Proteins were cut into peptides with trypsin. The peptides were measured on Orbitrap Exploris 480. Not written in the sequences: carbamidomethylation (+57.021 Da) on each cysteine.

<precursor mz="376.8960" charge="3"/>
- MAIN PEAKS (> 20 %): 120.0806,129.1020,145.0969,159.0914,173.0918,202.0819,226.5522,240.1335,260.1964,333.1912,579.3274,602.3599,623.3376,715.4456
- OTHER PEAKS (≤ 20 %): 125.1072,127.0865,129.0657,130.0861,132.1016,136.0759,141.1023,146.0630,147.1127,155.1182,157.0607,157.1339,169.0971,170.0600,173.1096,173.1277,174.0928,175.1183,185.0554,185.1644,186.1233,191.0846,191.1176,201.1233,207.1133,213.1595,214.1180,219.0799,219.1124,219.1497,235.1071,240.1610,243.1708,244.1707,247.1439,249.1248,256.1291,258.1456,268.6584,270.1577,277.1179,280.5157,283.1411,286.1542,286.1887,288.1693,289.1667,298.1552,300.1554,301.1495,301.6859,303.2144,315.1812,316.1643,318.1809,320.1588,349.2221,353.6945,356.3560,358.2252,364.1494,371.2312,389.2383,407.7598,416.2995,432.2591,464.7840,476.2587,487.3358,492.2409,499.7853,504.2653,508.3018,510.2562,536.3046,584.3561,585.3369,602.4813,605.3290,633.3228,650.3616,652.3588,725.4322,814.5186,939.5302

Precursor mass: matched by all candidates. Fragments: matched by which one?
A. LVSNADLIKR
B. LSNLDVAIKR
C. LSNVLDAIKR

C, peptide LSNVLDAIKR. b and y ions with a match: 7 for A, 10 for B and 14 for C.

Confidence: near certain, 99%
Fragment annotation:
175.1183 y1
303.2144 y2
416.2995 y3
487.3358 y4
244.1707 y4 2+
602.3599 y5
301.6859 y5 2+
715.4456 y6
358.2252 y6 2+
814.5186 y7
407.7598 y7 2+
464.7840 y8 2+
508.3018 y9 2+
201.1233 b2
286.1887 y2-NH3
584.3561 y5-H2O
585.3369 y5-NH3
349.2221 y6-H2O 2+
499.7853 y9-NH3 2+
173.1277 a2